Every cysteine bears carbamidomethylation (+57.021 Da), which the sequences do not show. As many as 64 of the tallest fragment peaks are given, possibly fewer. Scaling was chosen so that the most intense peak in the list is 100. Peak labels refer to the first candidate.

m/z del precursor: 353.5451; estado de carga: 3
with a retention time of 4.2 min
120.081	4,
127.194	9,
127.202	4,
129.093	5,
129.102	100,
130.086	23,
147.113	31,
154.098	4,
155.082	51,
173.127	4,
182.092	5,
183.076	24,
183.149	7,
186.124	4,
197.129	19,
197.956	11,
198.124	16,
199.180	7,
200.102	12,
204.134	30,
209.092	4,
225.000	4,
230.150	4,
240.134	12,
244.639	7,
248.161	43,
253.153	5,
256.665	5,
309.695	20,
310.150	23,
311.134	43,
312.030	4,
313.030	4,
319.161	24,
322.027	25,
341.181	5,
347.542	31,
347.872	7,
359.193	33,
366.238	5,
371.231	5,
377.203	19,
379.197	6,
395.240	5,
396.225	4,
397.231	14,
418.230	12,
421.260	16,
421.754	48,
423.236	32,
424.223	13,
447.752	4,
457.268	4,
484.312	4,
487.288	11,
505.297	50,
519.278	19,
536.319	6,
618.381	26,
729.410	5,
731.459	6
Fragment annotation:
ion	m/z
y(1) +K	147.11
y(2) +T	248.16
y(3) +E	377.20
y(4) +K	505.30
y(4)^2	253.15
y(5) +I	618.38
y(5)^2	309.70
y(6) +I	731.46
y(6)^2	366.24
b(2) +QA	200.10
y(1)-H2O	129.10
y(1)-NH3	130.09
y(2)-H2O	230.15
y(3)-H2O	359.19
y(4)-H2O	487.29
y(4)-NH3^2	244.64
y(7)-H2O^2	421.26
y(7)-NH3^2	421.75
y(8)-NH3^2	457.27
b(2)-H2O	182.09
b(2)-NH3	183.08
b(3)-H2O	310.15
b(3)-NH3	311.13
b(4)-H2O	423.24
b(4)-NH3	424.22
b(5)-H2O	536.32
b(7)-H2O^2	397.23
b(8)-H2O^2	447.75
precursor-H2O^3	347.54
precursor-NH3^3	347.87
int. IKE	371.23
int. IIKE	484.31
Interpretation: QAQIIKETK (0.99)
Modifications: none | Calculated mass: 1057.6132 Da | Explained intensity: 68% | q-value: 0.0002 | Protein match: D-inositol 3-phosphate glycosyltransferase (mshA, A0A2B4S1J8) | Protein's organism: Stylophora pistillata | Precursor neutral mass: 1057.613 Da | Order taken from the database: Q1-A2
Likely also present: SNKPITVDGK, 3+, precursor 353.53. Ions: y(2) 204.13, y(3) 319.16, y(4) 418.23, y(5) 519.28, y(7) 729.41

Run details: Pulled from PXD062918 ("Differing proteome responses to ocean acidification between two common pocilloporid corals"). Sampled organism(s): Stylophora pistillata. The sample: material: whole body tissue; treatment: seawater pCO2 ~480 ppm (control); time: 62 days; medium: seawater at 28 C; method: Q Exactive HF, label-free. Digested with trypsin. Fragmentation was carried out by HCD.